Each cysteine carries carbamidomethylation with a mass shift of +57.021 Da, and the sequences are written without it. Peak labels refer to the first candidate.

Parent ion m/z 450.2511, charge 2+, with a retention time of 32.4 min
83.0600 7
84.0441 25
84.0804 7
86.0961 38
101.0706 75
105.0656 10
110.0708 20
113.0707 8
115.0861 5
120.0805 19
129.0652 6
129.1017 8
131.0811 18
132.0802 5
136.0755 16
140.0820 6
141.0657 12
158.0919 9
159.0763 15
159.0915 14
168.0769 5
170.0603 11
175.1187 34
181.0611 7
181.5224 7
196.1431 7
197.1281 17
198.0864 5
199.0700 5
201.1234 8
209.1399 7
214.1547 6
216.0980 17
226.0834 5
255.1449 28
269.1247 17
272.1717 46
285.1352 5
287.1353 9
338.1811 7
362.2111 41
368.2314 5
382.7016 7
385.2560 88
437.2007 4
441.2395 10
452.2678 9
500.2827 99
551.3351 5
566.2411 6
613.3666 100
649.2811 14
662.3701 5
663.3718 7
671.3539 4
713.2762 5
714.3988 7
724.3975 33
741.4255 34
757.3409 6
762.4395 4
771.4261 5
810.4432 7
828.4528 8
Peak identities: 175.1187 is y(1), 272.1717 is y(2), 385.2560 is y(3), 500.2827 is y(4), 613.3666 is y(5), 741.4255 is y(6), 828.4528 is y(7), 159.0763 is b(2), 287.1353 is b(3), 158.0919 is y(1)-NH3, 255.1449 is y(2)-NH3, 368.2314 is y(3)-NH3, 724.3975 is y(6)-NH3, 362.2111 is y(6)-H2O++, 810.4432 is y(7)-H2O, 141.0657 is b(2)-H2O, 269.1247 is b(3)-H2O, 131.0811 is a(2), 198.0864 is internal SQ-H2O, 216.0980 is internal SQ, 84.0441 is imm Q-NH3, 86.0961 is imm L/I, 101.0706 is imm Q
Proposed sequence: ASQIDLPR
Reliability: near certain, 99%
Modified residues: none; Calculated mass: 898.4872 Da; Intensity explained: 70%; Cleavages seen: 7 of 7; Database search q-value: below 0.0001; Organism: Toxoplasma gondii; Precursor neutral mass: 898.488 Da

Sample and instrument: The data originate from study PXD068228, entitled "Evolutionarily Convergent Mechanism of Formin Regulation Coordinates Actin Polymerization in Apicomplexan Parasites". Sample organism: Toxoplasma gondii ME49. Sample details: strain: ME49; extract: in-gel tryptic digest. Proteins were subjected to digestion with trypsin. The experiment used Orbitrap Eclipse as its mass spectrometer.